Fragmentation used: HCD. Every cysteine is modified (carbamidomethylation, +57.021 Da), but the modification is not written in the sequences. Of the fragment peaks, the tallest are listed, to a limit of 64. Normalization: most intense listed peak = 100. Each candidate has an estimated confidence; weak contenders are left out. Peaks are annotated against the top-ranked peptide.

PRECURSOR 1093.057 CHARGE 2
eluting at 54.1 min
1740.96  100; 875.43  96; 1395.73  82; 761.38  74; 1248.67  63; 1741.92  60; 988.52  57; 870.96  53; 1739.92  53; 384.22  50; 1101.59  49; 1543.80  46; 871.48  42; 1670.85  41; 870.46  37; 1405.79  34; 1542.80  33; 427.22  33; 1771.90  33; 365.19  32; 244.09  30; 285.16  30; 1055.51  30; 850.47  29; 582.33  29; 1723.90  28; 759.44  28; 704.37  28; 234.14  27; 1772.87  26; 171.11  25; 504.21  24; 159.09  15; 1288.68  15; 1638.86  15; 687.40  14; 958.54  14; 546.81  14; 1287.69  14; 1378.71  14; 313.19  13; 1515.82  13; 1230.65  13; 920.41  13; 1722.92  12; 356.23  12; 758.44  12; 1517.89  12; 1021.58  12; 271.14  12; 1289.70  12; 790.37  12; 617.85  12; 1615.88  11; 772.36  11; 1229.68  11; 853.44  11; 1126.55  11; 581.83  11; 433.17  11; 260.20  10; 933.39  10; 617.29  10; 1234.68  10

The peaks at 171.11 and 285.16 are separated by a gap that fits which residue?
The observed gap, 114.05, agrees with the residue mass of asparagine (N), 114.04.

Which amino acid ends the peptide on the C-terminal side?
Lysine, K.

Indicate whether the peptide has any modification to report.
Nope.

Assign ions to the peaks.
234.14 y(2) +SK, 365.19 y(3) +M, 704.37 y(6) +PEI, 761.38 y(7) +G, 875.43 y(8) +N, 988.52 y(9) +I, 1101.59 y(10) +L, 1248.67 y(11) +F, 1395.73 y(12) +F, 1542.80 y(13) +F, 1670.85 y(15) +GA, 1771.90 y(16) +T, 171.11 b(2) +VA, 285.16 b(3) +N, 790.37 b(8), 1230.65 y(11)-H2O, 1378.71 y(12)-NH3, 772.36 b(8)-H2O, 920.41 b(9)-NH3, 244.09 internal-NE, 1543.80 y(13) iso1

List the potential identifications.
VANETGAFFFLINGPEIMSK
Assignment confidence: secure, 99%
Next best: nothing close

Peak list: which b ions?
b2, b3 and b8.

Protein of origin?
Transitional endoplasmic reticulum ATPase (VCP, P55072), residues 258 to 277.